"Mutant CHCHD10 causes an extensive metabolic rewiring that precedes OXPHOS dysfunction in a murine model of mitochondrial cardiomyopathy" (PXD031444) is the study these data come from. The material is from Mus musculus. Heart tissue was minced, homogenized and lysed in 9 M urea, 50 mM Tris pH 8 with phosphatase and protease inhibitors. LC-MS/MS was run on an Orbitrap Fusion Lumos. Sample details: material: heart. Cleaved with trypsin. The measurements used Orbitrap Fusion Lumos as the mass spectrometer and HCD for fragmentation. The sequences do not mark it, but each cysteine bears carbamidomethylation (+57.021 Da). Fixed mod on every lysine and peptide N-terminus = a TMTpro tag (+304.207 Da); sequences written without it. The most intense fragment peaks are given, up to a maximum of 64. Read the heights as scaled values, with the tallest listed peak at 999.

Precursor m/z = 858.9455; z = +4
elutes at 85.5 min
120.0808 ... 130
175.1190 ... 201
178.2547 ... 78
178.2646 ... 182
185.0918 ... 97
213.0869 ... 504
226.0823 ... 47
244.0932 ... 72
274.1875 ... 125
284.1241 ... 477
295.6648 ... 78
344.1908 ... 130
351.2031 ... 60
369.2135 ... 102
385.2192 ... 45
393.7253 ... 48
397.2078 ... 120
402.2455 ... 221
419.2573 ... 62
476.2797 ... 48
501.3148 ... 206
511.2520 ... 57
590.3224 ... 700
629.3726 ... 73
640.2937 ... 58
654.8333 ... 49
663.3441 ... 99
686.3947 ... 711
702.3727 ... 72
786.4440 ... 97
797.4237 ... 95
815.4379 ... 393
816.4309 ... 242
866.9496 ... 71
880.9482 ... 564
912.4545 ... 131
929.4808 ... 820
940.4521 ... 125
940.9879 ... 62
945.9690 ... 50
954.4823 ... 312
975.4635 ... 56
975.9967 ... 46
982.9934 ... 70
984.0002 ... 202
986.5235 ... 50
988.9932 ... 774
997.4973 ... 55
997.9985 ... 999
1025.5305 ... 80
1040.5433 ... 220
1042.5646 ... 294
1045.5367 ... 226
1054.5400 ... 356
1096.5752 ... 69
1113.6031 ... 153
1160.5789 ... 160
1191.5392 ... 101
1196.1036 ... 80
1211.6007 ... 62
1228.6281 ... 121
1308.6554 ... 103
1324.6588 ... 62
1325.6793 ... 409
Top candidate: NGNPVAENFRVEEFSLPDALNEGQVQVR, confident
Source protein: Prostaglandin reductase 2 (Ptgr2, Q8VDQ1)
Position in protein: 15-42
Taxon: Mus musculus
Measured neutral mass: 3431.753 Da
What each peak is: 998.00 = b15++; 929.48 = y8; 988.99 = b15-H2O++; 686.39 = y6; 590.32 = b3; 880.95 = b13++; 213.09 = internal PD; 284.12 = internal PDA; 1325.68 = y12; 815.44 = y7; 1054.54 = b16++; 954.48 = b14++; 1042.56 = y9; 816.43 = b12++; 1045.54 = b16-H2O++; 402.25 = y3; 501.31 = y4; 175.12 = y1; 1160.58 = b18++; 1113.60 = y10; 912.45 = y8-NH3; 120.08 = immonium F; 274.19 = y2; 1228.63 = y11; 397.21 = internal PVAE; 1308.66 = y12-NH3; 663.34 = y12++; 185.09 = internal PD-CO; 786.44 = b5; 797.42 = y7-H2O; 1196.10 = b19++; 1025.53 = y9-NH3; 629.37 = y5; 244.09 = internal EN; 702.37 = b10++; 1096.58 = y10-NH3; 1211.60 = y11-NH3; 419.26 = b1; 640.29 = internal PDALNE; 511.25 = internal PVAEN; 986.52 = b7; 945.97 = b14-NH3++; 654.83 = y12-NH3++; 476.28 = b2; 226.08 = internal EN-H2O; 385.22 = y3-NH3